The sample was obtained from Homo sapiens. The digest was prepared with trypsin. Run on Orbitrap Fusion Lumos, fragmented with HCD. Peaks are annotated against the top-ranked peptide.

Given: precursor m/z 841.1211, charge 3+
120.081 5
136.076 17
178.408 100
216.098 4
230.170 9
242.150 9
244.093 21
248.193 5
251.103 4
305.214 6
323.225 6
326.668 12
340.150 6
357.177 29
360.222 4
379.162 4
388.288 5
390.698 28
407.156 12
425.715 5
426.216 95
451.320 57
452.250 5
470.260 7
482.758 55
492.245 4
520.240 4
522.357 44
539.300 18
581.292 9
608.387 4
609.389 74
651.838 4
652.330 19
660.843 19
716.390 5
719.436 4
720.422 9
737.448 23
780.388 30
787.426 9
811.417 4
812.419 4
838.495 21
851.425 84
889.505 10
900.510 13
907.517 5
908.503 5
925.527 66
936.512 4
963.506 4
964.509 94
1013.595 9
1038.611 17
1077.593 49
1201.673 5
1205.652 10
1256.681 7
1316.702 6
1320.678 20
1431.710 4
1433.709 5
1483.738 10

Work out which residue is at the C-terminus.
Residue: lysine (K).

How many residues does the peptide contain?
17 residues in total.

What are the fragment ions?
451.320 y1+, 522.357 y2+, 609.389 y3+, 737.448 y4+, 838.495 y5+, 925.527 y6+, 1038.611 y7+, 1201.673 y8+, 1316.702 y9+, 452.250 b1+, 581.292 b2+, 652.330 b3+, 780.388 b4+, 851.425 b5+, 964.509 b6+, 1077.593 b7+, 1205.652 b8+, 1320.678 b9+, 1483.738 b10+, 719.436 y4-H2O+, 720.422 y4-NH3+, 360.222 y4-H2O++, 907.517 y6-H2O+, 908.503 y6-NH3+, 716.390 b4-CH4SO+, 787.426 b5-CH4SO+, 900.510 b6-CH4SO+, 1013.595 b7-CH4SO+, 1256.681 b9-CH4SO+, 936.512 a6+, 216.098 QS internal, 242.150 LQ internal, 244.093 QD internal, 357.177 LQD internal, 407.156 QDY internal, 470.260 LLQD internal, 520.240 LQDY internal, 136.076 imm(Y), 305.214 tag ion

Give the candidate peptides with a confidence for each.
(+304.21)-M(+15.99)EAQALLQDYISTQSAK(+304.21)
Confidence in the match: 99%
Other candidates: none in contention

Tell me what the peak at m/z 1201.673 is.
The ion observed at m/z 1201.673 is y8+. It represents the last 8 residues (YISTQSAK), charge 1+.